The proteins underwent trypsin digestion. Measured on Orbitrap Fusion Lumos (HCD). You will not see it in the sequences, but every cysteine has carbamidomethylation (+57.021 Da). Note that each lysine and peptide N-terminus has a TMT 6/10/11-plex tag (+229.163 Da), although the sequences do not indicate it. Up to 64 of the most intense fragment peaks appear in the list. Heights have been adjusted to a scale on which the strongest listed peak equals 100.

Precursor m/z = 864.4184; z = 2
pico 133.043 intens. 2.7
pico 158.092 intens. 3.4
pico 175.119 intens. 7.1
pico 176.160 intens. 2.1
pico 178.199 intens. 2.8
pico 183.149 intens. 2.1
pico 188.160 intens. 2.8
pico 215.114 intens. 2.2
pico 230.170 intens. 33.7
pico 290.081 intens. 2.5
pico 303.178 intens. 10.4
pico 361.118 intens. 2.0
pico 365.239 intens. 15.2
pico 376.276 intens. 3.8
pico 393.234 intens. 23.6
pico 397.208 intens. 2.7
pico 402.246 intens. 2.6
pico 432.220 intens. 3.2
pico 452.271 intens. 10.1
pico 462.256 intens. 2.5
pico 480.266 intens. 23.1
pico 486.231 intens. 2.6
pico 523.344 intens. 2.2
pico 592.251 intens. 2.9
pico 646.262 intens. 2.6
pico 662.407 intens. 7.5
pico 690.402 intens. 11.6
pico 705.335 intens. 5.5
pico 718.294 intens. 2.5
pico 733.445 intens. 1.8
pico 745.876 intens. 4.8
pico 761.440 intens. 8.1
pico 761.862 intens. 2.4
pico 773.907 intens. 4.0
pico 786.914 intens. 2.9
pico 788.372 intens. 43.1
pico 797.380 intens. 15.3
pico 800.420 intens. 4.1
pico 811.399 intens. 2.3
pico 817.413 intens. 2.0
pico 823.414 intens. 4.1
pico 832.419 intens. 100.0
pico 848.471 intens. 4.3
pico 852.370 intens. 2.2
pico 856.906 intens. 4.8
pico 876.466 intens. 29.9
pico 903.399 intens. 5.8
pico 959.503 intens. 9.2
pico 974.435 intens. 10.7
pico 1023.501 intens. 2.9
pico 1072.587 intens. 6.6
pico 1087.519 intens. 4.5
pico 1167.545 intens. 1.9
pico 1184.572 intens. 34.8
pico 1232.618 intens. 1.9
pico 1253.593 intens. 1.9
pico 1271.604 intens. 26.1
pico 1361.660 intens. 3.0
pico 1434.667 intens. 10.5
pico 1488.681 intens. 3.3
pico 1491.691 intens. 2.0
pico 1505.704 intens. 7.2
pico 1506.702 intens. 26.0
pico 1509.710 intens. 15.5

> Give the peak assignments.
175.119 y1, 303.178 y3, 432.220 y4, 592.251 y5, 705.335 y6, 852.370 y7, 393.234 b1, 480.266 b2, 690.402 b4, 761.440 b5, 876.466 b6, 1023.501 b7, 158.092 y1-NH3, 215.114 y2-NH3, 788.372 y7-CH4SO, 903.399 y8-CH4SO, 974.435 y9-CH4SO, 1087.519 y10-CH4SO, 1184.572 y11-CH4SO, 1271.604 y12-CH4SO, 462.256 b2-H2O, 959.503 b7-CH4SO, 1072.587 b8-CH4SO, 1232.618 b9-CH4SO, 1361.660 b10-CH4SO, 365.239 a1, 452.271 a2, 662.407 a4, 733.445 a5, 848.471 a6, 832.419 p-CH4SO 2+, 361.118 int CEA, 397.208 int PIAD, 133.043 immonium C(cam), 230.170 intact tag

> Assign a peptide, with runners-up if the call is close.
YSPIADM(ox)LCEAGR
Confidence: confident
Lower-ranked matches: n/a

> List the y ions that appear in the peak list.
y1, y3, y4, y5, y6 and y7.

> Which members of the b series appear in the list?
b1, b2, b4, b5, b6 and b7.

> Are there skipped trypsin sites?
None were missed.

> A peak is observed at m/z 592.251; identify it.
Ion: y5. m/z: 592.251. Corresponds to the last 5 residues (CEAGR), charge 1+.